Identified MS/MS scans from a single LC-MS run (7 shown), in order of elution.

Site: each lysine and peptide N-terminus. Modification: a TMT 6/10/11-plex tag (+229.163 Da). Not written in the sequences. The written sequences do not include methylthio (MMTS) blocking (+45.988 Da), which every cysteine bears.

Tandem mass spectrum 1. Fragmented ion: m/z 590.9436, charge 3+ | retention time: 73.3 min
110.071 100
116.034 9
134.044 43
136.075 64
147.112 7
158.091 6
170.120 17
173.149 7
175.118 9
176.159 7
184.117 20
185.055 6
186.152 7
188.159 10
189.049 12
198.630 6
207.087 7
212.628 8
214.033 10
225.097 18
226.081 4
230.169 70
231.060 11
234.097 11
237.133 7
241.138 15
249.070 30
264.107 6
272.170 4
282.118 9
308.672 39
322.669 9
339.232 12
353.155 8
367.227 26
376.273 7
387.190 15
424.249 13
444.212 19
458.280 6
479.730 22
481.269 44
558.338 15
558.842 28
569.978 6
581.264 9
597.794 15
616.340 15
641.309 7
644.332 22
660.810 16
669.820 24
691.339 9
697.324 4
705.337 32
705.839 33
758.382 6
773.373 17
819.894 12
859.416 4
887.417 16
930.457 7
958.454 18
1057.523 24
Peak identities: 110.071 Imm-H, 116.034 y1-H2O+, 134.044 y1+, 136.075 Imm-Y, 184.117 b1++, 207.087 int. HS-H2O, 212.628 b2++, 225.097 int. HS, 230.169 intact tag, 231.060 y2-H2O+, 237.133 int. VH, 241.138 b3++, 249.070 y2+, 264.107 int. HSG-H2O, 282.118 int. HSG, 322.669 b4++, 339.232 a1+, 353.155 int. HSGA, 367.227 b1+, 387.190 b5++, 424.249 b2+, 444.212 b6++, 479.730 b7++, 481.269 b3+, 597.794 b9++, 616.340 a4+, 641.309 b10++, 644.332 b4+, 660.810 b11-H2O++, 669.820 b11++, 705.337 b12++, 705.839 b12++ isotope, 773.373 b5+, 859.416 a6+, 887.417 b6+, 930.457 a7+, 958.454 b7+, 1057.523 b8+
Proposed peptide: HGGYENAVHSGALDD
Reliability: almost certain, 99%
Intensity explained: 76%

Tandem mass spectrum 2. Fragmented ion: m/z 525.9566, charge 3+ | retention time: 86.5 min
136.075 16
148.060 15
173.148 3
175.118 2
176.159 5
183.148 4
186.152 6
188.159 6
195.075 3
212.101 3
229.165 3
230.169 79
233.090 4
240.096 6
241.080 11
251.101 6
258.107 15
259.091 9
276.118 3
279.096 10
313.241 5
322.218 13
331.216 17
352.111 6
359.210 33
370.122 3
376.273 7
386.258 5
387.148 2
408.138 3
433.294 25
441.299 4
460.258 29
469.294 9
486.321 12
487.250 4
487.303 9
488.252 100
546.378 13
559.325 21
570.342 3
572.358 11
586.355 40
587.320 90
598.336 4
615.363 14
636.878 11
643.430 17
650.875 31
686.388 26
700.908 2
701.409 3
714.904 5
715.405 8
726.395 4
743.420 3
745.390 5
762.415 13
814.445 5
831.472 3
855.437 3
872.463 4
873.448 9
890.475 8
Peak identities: 148.060 y1+, 230.169 intact tag, 258.107 y2-H2O+, 259.091 y2-NH3+, 276.118 y2+, 331.216 a1+, 359.210 b1+, 387.148 y3-H2O+, 460.258 a2+, 469.294 int. KE-H2O, 486.321 int. QK, 487.303 int. KE, 488.252 b2+, 559.325 a3+, 586.355 b6++, 587.320 b3+, 615.363 int. QKE, 650.875 b7++, 686.388 b4+, 714.904 b8++, 715.405 b8++ isotope, 743.420 int. QKEQ, 745.390 y4-NH3+, 762.415 y4+, 814.445 b5+, 872.463 y5-H2O+, 873.448 y5-NH3+, 890.475 y5+
Proposed peptide: EEVVQKEQE
Reliability: almost certain, 99%
Intensity explained: 72%

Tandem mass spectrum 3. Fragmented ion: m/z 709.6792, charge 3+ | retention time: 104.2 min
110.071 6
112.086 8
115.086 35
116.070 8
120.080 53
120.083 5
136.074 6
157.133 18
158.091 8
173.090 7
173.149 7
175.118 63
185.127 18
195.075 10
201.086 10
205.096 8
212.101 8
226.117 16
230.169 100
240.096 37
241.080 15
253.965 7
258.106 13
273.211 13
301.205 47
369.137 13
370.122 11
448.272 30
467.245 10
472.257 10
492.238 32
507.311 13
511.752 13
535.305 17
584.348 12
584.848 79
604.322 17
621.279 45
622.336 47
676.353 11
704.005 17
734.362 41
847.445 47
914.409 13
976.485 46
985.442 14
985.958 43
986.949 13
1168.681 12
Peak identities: 112.086 Imm-R-NH3, 120.080 Imm-F, 158.091 y1-NH3+, 175.118 y1+, 230.169 intact tag, 240.096 int. EAG-H2O, 258.106 int. EAG, 273.211 a1+, 301.205 b1+, 448.272 b2+, 472.257 y4-NH3+, 507.311 a3+, 511.752 y9++, 535.305 b3+, 604.322 b4-H2O+, 622.336 b4+, 676.353 y6-NH3+, 704.005 parent-NH3+++, 847.445 b6+, 976.485 b7+
Proposed peptide: AFSSPQEEEEAGFTGRR
Reliability: almost certain, 99%
Intensity explained: 54%

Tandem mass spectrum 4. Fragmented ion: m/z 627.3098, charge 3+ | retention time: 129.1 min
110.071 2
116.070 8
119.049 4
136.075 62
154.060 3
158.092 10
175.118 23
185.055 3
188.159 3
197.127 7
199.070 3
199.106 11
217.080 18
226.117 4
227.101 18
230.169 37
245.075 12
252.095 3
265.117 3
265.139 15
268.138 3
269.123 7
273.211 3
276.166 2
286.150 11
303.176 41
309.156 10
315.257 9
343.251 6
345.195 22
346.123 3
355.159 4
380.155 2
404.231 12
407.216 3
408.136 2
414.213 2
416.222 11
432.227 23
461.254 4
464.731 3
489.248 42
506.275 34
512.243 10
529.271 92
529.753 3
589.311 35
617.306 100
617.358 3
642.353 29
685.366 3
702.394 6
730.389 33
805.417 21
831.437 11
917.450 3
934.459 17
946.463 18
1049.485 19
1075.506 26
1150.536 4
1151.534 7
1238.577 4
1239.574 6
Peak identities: 136.075 Imm-Y, 158.092 y1-NH3+, 175.118 y1+, 199.070 int. TD-H2O, 199.106 int. PE-CO, 217.080 int. TD, 227.101 int. PE, 230.169 intact tag, 245.075 int. DE, 265.139 y4++, 286.150 y2-NH3+, 303.176 y2+, 345.195 b1+, 346.123 int. TDE, 355.159 int. PEQ, 404.231 a2+, 408.136 int. DEY, 414.213 b2-H2O+, 432.227 b2+, 461.254 a3+, 489.248 b3+, 512.243 y4-NH3+, 529.271 y4+, 589.311 a4+, 617.306 b4+, 642.353 y5+, 702.394 a5+, 730.389 b5+, 805.417 y6+, 831.437 b6+, 934.459 y7+, 946.463 b7+, 1049.485 y8+, 1075.506 b8+, 1150.536 y9+, 1238.577 b9+
Proposed peptide: DSGQLTDEYLPEQR
Reliability: almost certain, 99%
Intensity explained: 83%

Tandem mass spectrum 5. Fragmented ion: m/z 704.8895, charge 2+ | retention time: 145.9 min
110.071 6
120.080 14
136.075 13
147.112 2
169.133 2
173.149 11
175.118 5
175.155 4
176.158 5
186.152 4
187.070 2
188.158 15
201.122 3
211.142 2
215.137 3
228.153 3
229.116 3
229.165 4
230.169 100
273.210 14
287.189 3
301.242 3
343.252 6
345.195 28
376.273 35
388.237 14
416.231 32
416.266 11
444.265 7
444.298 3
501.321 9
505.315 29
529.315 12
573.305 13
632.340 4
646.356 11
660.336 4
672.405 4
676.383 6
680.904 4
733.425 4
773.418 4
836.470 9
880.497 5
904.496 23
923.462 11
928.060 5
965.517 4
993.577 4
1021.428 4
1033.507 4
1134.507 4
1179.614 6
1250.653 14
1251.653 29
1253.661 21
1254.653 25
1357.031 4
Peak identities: 230.169 intact tag, 345.195 b1+, 376.273 y1+, 416.266 a2+, 444.265 b2+, 505.315 y2+, 573.305 b3+, 632.340 a4+, 660.336 b4+, 773.418 b5+, 836.470 y5+, 965.517 y6+, 1033.507 b7+
Proposed peptide: DVESLMEK
Reliability: almost certain, 99%
Intensity explained: 40%

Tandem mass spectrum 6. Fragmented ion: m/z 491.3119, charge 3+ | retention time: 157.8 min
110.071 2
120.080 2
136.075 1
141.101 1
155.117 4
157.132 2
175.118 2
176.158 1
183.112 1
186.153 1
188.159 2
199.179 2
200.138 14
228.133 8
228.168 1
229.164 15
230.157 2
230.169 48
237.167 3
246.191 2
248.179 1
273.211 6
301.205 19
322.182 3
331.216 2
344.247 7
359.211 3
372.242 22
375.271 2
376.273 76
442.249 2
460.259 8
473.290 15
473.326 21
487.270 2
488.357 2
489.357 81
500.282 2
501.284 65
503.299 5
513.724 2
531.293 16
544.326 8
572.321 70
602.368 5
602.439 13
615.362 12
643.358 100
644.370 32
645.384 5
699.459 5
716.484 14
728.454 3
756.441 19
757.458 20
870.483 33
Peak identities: 200.138 int. IN-CO, 228.133 int. IN, 230.169 intact tag, 273.211 a1+, 301.205 b1+, 344.247 a2+, 372.242 b2+, 376.273 y1+, 473.290 a3+, 489.357 y2+, 501.284 b3+, 544.326 a4+, 572.321 b4+, 602.439 y3+, 615.362 a5+, 643.358 b5+, 699.459 y4-NH3+, 716.484 y4+, 756.441 b6+, 870.483 b7+
Proposed peptide: AAEAAINILK
Reliability: almost certain, 99%
Intensity explained: 78%

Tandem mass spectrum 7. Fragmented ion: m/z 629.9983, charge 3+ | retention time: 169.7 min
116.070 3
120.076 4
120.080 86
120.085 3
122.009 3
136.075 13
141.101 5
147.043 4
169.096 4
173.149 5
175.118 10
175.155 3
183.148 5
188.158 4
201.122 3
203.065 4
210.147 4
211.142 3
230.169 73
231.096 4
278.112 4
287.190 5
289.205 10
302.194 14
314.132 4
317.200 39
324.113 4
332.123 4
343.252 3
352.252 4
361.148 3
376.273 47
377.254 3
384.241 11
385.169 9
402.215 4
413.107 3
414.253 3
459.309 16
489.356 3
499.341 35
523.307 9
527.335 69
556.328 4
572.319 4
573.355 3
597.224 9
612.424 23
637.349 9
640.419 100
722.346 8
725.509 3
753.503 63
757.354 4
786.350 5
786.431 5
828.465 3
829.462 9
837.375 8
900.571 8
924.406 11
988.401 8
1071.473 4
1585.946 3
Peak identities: 120.080 Imm-F, 183.148 int. PL-CO, 203.065 int. SD, 211.142 int. PL, 230.169 intact tag, 289.205 a1+, 317.200 b1+, 376.273 y1+, 414.253 b2+, 459.309 y2-CH4SO+, 499.341 a3+, 523.307 y2+, 527.335 b3+, 573.355 y3-CH4SO+, 612.424 a4+, 637.349 y3+, 640.419 b4+, 722.346 y4-CH4SO+, 725.509 a5+, 753.503 b5+, 786.350 y4+, 837.375 y5-CH4SO+, 900.571 b6+, 924.406 y6-CH4SO+, 988.401 y6+, 1071.473 y7-CH4SO+
Proposed peptide: SPLIIFSDCNM(ox)K
Reliability: highly likely, 90%
Intensity explained: 77%

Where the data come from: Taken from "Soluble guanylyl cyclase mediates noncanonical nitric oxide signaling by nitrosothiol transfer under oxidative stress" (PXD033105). The study covers Mus musculus and Rattus norvegicus. Enzyme: trypsin. Instrument = Q Exactive HF.